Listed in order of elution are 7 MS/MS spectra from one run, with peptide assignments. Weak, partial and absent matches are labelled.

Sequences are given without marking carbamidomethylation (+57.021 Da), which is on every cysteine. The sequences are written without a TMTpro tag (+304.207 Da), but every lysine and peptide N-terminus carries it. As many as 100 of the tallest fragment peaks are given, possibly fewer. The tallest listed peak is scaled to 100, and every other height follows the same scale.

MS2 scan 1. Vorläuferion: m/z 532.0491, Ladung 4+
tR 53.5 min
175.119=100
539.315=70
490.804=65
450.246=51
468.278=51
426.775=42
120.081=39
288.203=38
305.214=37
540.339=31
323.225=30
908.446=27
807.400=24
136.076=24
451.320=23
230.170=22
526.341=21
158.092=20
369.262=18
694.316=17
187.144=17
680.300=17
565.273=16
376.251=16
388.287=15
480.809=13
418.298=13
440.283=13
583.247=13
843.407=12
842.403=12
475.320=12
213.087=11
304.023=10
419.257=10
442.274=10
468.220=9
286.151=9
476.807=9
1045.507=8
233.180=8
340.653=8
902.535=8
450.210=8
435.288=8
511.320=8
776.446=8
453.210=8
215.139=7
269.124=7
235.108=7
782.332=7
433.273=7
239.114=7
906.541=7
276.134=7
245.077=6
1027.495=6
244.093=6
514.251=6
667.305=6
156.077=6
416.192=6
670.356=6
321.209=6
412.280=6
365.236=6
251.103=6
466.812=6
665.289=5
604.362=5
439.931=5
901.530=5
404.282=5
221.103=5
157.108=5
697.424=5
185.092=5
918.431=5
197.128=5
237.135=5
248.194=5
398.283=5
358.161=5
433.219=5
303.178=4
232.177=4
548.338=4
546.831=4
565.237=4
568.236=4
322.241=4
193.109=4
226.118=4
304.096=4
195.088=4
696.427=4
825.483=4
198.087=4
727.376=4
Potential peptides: {"KN(deam)QVHTLEDFQR isolated at M+1": "90%"}
Modifications: deamidation on N2
Monoisotopic mass: 2123.1620 Da
From protein: 3-hydroxyacyl-CoA dehydrogenase type-2 (Hsd17b10, O70351)
Taxon: Rattus norvegicus
Interpreted peaks: y1+ at 175.119, b3++ at 490.804, y3+ at 450.246, b2++ at 426.775, imm(F) at 120.081, whole tag at 305.214, b4++ at 540.339, y7+ at 908.446, y6+ at 807.400, y1-NH3+ at 158.092, b1++ at 369.262, y5+ at 694.316, y4+ at 565.273, y2-NH3+ at 286.151, y8+ at 1045.507, y8-H2O+ at 1027.495, y8-H2O++ at 514.251, b6+++ at 439.931, y1-H2O+ at 157.108, internal LED at 358.161, y3-NH3+ at 433.219, y2+ at 303.178

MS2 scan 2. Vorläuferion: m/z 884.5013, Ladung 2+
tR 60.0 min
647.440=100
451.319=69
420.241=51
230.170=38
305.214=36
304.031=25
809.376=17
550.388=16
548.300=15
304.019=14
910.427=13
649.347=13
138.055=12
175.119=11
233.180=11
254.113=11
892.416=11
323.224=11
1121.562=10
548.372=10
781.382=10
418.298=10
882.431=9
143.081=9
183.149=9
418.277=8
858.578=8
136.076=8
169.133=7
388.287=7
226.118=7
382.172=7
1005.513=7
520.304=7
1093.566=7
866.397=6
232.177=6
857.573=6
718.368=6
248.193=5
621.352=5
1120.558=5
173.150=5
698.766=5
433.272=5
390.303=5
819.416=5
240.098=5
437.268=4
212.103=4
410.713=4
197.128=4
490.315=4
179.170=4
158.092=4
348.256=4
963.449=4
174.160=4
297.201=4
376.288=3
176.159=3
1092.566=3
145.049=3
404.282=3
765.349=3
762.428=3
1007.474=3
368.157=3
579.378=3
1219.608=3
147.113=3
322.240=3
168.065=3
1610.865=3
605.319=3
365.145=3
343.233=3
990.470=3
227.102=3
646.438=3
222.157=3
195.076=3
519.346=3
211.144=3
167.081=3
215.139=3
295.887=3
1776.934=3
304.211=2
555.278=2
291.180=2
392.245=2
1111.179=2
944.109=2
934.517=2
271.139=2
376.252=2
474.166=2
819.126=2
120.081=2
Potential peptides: {"DQTCTPIPVK isolated at M+1": "99%"}
Modifications: only the fixed ones
Monoisotopic mass: 1765.9894 Da
From protein: Dihydropyrimidinase (Dpys, Q63150)
Taxon: Rattus norvegicus
Interpreted peaks: y3+ at 647.440, y1+ at 451.319, b1+ at 420.241, whole tag at 305.214, b4+ at 809.376, y2+ at 550.388, b2+ at 548.300, b5+ at 910.427, b3+ at 649.347, b5-H2O+ at 892.416, b7+ 13C at 1121.562, a4+ at 781.382, a5+ at 882.431, internal PI-CO at 183.149, y5+ 13C at 858.578, internal PV-CO at 169.133, a2+ at 520.304, a7+ 13C at 1093.566, y5+ at 857.573, a3+ at 621.352, b7+ at 1120.558, internal PV at 197.128, a7+ at 1092.566, b6+ at 1007.474, internal PI at 211.144, a1+ at 392.245

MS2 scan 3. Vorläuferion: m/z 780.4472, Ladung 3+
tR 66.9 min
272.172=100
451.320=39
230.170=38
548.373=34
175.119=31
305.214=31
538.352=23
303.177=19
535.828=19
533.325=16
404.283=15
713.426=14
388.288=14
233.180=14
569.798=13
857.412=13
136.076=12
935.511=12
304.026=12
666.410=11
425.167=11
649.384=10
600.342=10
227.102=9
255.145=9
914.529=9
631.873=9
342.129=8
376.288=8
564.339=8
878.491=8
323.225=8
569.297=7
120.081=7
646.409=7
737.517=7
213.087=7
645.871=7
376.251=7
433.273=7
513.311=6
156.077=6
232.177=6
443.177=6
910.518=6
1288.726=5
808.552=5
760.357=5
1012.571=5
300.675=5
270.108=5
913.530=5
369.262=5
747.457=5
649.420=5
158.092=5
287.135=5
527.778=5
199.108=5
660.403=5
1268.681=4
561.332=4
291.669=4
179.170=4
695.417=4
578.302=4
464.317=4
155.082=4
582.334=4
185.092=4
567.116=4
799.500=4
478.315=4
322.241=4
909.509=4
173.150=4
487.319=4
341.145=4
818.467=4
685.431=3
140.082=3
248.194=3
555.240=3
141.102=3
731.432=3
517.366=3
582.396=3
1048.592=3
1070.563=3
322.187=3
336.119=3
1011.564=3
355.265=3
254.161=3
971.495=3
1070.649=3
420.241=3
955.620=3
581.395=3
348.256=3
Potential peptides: {"KAFN(deam)GYLGPDQSK isolated at M+1": "90%"}
Modifications: deamidation on N4
Monoisotopic mass: 2337.3150 Da
From protein: S-formylglutathione hydrolase (Esd, B0BNE5)
Taxon: Rattus norvegicus
Interpreted peaks: y1+ at 451.320, whole tag at 305.214, y2+ at 538.352, b4++ at 535.828, imm(Y) at 136.076, y6+ at 935.511, y3+ at 666.410, y3-NH3+ at 649.384, b5++ at 564.339, y5+ at 878.491, imm(F) at 120.081, b1+ at 737.517, b6++ at 645.871, b2+ at 808.552, internal GPD at 270.108, b1++ at 369.262, y9+ at 1268.681, b3++ at 478.315, internal PDQ at 341.145, y7+ at 1048.592, internal N(deam)GY at 336.119, b4+ at 1070.649, b3+ at 955.620

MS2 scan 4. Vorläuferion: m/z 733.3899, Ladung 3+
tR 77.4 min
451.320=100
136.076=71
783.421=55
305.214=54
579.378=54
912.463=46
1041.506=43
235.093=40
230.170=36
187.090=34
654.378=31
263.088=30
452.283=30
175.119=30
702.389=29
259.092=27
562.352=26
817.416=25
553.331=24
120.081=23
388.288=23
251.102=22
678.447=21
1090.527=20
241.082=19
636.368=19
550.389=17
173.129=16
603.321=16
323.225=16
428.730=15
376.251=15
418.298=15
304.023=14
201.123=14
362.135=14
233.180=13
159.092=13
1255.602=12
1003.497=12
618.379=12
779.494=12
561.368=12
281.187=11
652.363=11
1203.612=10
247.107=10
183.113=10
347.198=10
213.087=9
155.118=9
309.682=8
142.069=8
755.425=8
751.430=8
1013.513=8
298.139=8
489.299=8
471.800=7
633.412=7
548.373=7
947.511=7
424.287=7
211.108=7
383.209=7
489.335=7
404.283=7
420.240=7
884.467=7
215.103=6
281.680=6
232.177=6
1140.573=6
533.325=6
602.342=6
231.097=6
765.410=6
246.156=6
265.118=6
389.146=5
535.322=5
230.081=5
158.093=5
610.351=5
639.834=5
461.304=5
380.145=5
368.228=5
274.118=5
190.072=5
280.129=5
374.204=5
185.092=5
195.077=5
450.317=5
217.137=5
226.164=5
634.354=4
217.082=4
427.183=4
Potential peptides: {"FTTEEEVDYTVQK isolated at M+1": "99%"}
Modifications: only the fixed ones
Monoisotopic mass: 2196.1447 Da
From protein: Cysteine desulfurase (Nfs1, Q99P39)
Taxon: Rattus norvegicus
Interpreted peaks: y1+ at 451.320, imm(Y) at 136.076, b4+ at 783.421, whole tag at 305.214, y2+ at 579.378, b5+ at 912.463, b6+ at 1041.506, b3+ at 654.378, b1+ at 452.283, y2-NH3+ at 562.352, b2+ at 553.331, imm(F) at 120.081, y3+ at 678.447, b3-H2O+ at 636.368, internal DYT-H2O at 362.135, b8+ at 1255.602, y4+ at 779.494, y2-H2O+ at 561.368, a4+ at 755.425, a6+ at 1013.513, a1+ at 424.287, a5+ at 884.467, y2-NH3++ at 281.680, b7+ at 1140.573, b4-H2O+ at 765.410, b2-H2O+ at 535.322, internal DYT at 380.145, y1++ at 226.164

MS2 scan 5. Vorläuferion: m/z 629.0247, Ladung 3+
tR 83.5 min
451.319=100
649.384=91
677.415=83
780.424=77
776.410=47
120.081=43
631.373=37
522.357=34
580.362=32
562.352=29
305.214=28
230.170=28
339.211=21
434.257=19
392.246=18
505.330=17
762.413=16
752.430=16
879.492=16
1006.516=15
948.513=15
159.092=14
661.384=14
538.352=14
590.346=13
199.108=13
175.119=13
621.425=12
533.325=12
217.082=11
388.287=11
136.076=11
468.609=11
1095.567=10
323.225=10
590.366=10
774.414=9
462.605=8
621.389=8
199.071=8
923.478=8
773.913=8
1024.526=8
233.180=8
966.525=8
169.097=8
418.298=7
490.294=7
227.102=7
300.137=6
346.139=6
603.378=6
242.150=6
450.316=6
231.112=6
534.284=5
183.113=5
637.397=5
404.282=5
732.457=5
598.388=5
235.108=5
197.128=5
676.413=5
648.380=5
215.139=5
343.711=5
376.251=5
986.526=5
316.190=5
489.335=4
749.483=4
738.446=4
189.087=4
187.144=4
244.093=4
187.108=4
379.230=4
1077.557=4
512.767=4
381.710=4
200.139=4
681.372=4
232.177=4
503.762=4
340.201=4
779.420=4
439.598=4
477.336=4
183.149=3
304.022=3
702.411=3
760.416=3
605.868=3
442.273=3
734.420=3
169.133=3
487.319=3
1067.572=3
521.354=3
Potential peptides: {"SLGSMVSEIPEK": "99%"}
Modifications: only the fixed ones
Monoisotopic mass: 1884.0523 Da
Interpreted peaks: y1+ at 451.319, b4+ at 649.384, y3+ at 677.415, b5+ at 780.424, b4-H2O+ at 631.373, y2+ at 580.362, b3+ at 562.352, whole tag at 305.214, y3++ at 339.211, b1+ at 392.246, b2+ at 505.330, b5-H2O+ at 762.413, a5+ at 752.430, b6+ at 879.492, b7-H2O+ at 948.513, internal PE-CO at 199.108, internal SE at 217.082, b8+ at 1095.567, a4+ at 621.389, internal SE-H2O at 199.071, b7+ at 966.525, internal VS-H2O at 169.097, internal PE at 227.102, internal SE-CO at 189.087, internal VS at 187.108, b8-H2O+ at 1077.557, a2+ at 477.336, b2-H2O+ at 487.319, a8+ at 1067.572

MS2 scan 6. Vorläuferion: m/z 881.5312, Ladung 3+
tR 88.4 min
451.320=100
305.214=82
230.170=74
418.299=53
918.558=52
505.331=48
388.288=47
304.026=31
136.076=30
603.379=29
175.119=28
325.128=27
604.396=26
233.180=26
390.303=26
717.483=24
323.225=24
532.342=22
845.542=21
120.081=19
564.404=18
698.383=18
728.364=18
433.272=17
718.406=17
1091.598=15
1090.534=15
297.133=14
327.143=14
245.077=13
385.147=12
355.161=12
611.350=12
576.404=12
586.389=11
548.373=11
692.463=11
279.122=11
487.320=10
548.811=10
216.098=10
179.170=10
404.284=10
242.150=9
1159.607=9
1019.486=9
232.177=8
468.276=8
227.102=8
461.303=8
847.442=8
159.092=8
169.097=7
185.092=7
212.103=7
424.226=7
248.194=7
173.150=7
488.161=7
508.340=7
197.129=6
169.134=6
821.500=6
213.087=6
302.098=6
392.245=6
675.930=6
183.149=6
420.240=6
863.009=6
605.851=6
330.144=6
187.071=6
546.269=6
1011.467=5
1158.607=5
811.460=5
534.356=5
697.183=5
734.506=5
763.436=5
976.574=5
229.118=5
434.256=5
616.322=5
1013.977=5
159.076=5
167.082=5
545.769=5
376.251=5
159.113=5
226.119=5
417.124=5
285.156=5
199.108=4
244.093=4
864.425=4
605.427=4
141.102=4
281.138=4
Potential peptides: {"LSVLQMDVTKPEQIK isolated at M+1": "99%"}
Modifications: only the fixed ones
Monoisotopic mass: 2640.5706 Da
From protein: Estradiol 17-beta-dehydrogenase 2 (Hsd17b2, Q62730)
Taxon: Rattus norvegicus
Interpreted peaks: y1+ at 451.320, whole tag at 305.214, b1+ at 418.299, y5+ at 918.558, b2+ at 505.331, b3+ at 604.396, a1+ at 390.303, b4+ at 717.483, b5+ at 845.542, y2+ at 564.404, internal PEQ at 355.161, a3+ at 576.404, b3-H2O+ at 586.389, y3+ at 692.463, b2-H2O+ at 487.320, y4+ at 821.500, y6++ at 675.930, b6+ at 976.574

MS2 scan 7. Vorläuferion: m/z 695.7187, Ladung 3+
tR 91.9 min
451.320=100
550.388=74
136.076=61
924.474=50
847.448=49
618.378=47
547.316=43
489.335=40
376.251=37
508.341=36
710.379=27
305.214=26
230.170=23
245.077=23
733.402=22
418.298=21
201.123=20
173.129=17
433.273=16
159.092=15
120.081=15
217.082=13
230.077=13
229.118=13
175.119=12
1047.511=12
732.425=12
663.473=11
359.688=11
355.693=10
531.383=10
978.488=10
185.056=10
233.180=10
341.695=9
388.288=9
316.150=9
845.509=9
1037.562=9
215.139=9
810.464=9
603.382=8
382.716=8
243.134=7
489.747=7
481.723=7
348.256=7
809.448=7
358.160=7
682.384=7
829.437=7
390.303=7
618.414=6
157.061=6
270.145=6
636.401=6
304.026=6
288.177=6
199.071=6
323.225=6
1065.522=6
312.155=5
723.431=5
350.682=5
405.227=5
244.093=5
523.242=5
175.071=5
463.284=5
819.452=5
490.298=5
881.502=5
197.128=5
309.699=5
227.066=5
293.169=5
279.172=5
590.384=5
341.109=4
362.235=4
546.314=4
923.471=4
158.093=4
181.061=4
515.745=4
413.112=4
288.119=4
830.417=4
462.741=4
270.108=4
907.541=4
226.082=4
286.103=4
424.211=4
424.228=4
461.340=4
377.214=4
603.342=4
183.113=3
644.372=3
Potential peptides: {"ALEN(deam)NMSLDEIVK": "75%", "ALENN(deam)MSLDEIVK": "25%"}
The peaks do not settle the modification site.
From protein: Carbamoyl-phosphate synthase [ammonia], mitochondrial (Cps1, P07756)
Taxon: Rattus norvegicus
Interpreted peaks (best match): y1+ at 451.320, y2+ at 550.388, b5+ at 847.448, b3+ at 618.378, b2+ at 489.335, b1+ at 376.251, whole tag at 305.214, b4+ at 733.402, b7-H2O+ at 1047.511, y3+ at 663.473, b6+ at 978.488, internal SLD at 316.150, a1+ at 348.256, internal LEN(deam) at 358.160, b5-H2O+ at 829.437, b7+ at 1065.522, a5+ at 819.452, a3+ at 590.384, b5-NH3+ at 830.417, y5+ at 907.541, a2+ at 461.340

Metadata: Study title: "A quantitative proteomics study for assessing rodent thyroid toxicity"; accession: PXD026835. Source organism: Rattus norvegicus. Tissue lysed in RIPA buffer with inhibitors; SP3 digestion with trypsin; TMTpro 16-plex labelling; two fractions; nano-LC (UltiMate 3000, NanoMate ESI) on Q Exactive HF, top-15 data-dependent acquisition. Experimental condition: strain: Wistar (RjHan:WI), male; material: liver; fraction: 2. Proteins were cut into peptides with trypsin. MS/MS on Q Exactive HF, fragmentation by HCD.